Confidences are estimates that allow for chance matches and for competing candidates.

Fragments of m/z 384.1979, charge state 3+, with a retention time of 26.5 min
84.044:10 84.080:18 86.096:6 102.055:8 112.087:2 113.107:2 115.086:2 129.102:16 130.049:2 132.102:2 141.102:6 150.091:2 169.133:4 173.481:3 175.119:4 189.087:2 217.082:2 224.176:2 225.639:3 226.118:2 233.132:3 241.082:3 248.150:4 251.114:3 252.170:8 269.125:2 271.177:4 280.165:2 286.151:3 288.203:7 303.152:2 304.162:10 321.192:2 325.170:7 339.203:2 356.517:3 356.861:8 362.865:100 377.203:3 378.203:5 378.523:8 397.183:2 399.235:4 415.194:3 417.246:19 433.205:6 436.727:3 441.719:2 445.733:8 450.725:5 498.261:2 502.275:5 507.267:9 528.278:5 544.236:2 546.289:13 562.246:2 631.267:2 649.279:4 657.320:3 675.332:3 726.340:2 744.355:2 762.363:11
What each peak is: 84.044 [E-18 immonium]; 84.080 [K-17 immonium]; 86.096 [L/I immonium]; 102.055 [E immonium]; 112.087 [R-17 immonium]; 132.102 [y1]; 233.132 [a2]; 271.177 [y2-17]; 288.203 [y2]; 303.152 [b5^2]; 362.865 [parent-64^3]; 378.523 [parent-17^3]; 397.183 [int EER-18]; 399.235 [y3-18]; 415.194 [int EER]; 417.246 [y3]; 436.727 [y7-18^2]; 445.733 [y7^2]; 502.275 [y8^2]; 528.278 [y4-18]; 544.236 [int EEER]; 546.289 [y4]; 657.320 [y5-18]; 675.332 [y5]; 744.355 [y6-18]; 762.363 [y6]
Sequence: M(+15.99)LKSEEERL - 0.99
Modifications: oxidation on M1; Monoisotopic mass: 1149.5700 Da; Matched intensity: 63%; Backbone bonds with an ion: 8 of 8; Source protein: Retinoblastoma-associated protein (RB1, P06400); Protein's organism: Homo sapiens; Order not fixed by the main ion series: none

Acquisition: The sample was prepared from Homo sapiens. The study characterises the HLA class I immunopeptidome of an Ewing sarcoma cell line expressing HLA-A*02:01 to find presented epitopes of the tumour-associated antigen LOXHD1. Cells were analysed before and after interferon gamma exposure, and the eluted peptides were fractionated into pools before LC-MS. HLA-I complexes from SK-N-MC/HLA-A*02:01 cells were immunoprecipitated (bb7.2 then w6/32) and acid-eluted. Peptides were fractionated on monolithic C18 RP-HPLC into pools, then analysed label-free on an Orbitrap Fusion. Experimental condition: run type: fraction series; strain: SK-N-MC expressing HLA-A*02:01; material: cells; health: Ewing sarcoma; treatment: interferon gamma; dose: 100 IU/mL; time: 24 h; extract: HLA class I peptides (bb7.2 immunoprecipitation); fraction: 4. The experiment did not involve protease digestion of the sample. The spectra come from Orbitrap Fusion, and fragmentation was by HCD.